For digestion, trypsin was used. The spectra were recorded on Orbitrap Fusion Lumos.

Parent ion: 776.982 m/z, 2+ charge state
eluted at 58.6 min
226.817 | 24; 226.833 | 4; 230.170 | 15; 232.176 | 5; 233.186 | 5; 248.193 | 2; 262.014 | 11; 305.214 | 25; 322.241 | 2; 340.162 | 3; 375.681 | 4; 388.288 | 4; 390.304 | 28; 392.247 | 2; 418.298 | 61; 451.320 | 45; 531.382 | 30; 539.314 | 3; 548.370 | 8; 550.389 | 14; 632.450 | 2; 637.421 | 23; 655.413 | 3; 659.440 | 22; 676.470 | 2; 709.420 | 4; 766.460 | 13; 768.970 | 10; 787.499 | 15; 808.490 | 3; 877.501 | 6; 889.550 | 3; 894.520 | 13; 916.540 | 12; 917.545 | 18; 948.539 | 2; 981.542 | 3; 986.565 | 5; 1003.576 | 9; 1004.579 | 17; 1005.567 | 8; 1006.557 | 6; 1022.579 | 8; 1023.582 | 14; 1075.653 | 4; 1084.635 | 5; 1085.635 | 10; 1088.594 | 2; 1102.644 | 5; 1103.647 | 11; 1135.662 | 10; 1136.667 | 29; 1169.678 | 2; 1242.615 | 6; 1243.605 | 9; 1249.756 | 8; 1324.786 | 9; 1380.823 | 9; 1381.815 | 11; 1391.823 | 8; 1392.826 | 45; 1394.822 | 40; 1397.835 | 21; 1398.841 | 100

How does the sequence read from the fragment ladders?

Precursor: m/z 776.982; charge: 2+; neutral mass: 1551.949 Da.

Stepping through the y ions from the C-terminus, beginning from water plus a proton (19.018):
y1 451.320: +432.302 = K(+304.21)
y2 550.389: +99.069 = V
y3 637.421: +87.032 = S
y4 766.460: +129.039 = E
y5 894.520: +128.060 = Q
y6 1022.579: +128.059 = Q
y7 1135.662: +113.083 = L/I
Remainder from the last y ion to MH+: 417.29 = L/I with the terminal +304.21

b-ion series, N-terminus onward, starting at 1.007 (a proton):
b1 418.298: +417.291 = L/I with the terminal +304.21
b2 531.382: +113.084 = L/I
b3 659.440: +128.058 = Q
b4 787.499: +128.059 = Q
b5 916.540: +129.041 = E
b6 1003.576: +87.036 = S
b7 1102.644: +99.068 = V
From the final b ion to the full peptide (MH+, water subtracted): 432.30 = K(+304.21)

(tmtpro)-ILQQESVK(tmtpro), calculated mass 1551.948 Da, is the peptide that was matched. The masses do not tell L from I, so that choice is not read from the ladders.

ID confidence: confident
Peak labels:
305.214	whole tag
390.304	a(1)
418.298	b(1)
451.320	y(1)
531.382	b(2)
550.389	y(2)
637.421	y(3)
659.440	b(3)
766.460	y(4)
787.499	b(4)
877.501	y(5)-NH3
894.520	y(5)
916.540	b(5)
1003.576	b(6)
1022.579	y(6)
1084.635	b(7)-H2O
1102.644	b(7)
1135.662	y(7)